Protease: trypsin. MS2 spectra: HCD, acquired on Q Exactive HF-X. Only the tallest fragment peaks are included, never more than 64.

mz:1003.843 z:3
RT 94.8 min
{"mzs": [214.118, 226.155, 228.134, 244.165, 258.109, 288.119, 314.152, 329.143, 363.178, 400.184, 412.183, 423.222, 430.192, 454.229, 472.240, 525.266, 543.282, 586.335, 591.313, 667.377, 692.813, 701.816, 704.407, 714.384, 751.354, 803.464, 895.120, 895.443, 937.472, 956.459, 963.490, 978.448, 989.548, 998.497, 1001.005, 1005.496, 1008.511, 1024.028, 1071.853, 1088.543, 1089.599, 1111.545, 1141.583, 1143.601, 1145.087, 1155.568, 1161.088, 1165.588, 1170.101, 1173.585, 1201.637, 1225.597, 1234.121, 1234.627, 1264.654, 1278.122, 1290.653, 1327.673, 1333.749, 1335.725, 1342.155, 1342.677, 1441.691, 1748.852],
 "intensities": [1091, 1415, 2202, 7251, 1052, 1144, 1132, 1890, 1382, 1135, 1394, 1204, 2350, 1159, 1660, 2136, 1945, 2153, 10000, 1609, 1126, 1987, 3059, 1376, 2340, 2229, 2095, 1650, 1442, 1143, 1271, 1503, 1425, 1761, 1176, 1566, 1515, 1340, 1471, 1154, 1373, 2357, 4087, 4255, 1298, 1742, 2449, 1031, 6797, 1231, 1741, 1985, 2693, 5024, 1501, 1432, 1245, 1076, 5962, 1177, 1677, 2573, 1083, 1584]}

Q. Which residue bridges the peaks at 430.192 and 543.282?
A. Gap of 113.090 observed, consistent with residue mass 113.084 for leucine or isoleucine (L/I).

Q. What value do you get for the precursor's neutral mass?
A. The expression (m/z − 1.00728) × 3 evaluates to 3008.507 Da.

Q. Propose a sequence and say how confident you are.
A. AAADTLQGPMQAAYREAFQSVVLPAFEK
Match probability: 0.99

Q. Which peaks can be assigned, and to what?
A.
ion	m/z
y3+	423.222
y5+	591.313
y6+	704.407
y7+	803.464
y9+	989.548
y12+	1335.725
y20++	1141.583
y21++	1170.101
y22++	1234.121
y23++	1290.653
b3+	214.118
b4+	329.143
b5+	430.192
b6+	543.282
b10+	956.459
y21-H2O++	1161.088
y22-NH3++	1225.597
b5-H2O+	412.183
b6-H2O+	525.266
internal AAD	258.109
internal ADT	288.119
y22++ iso1	1234.627

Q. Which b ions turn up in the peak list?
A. b3, b4, b5, b6 and b10.

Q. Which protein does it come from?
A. Enhancer of mRNA-decapping protein 4 (EDC4, Q6P2E9), residues 1101 to 1128.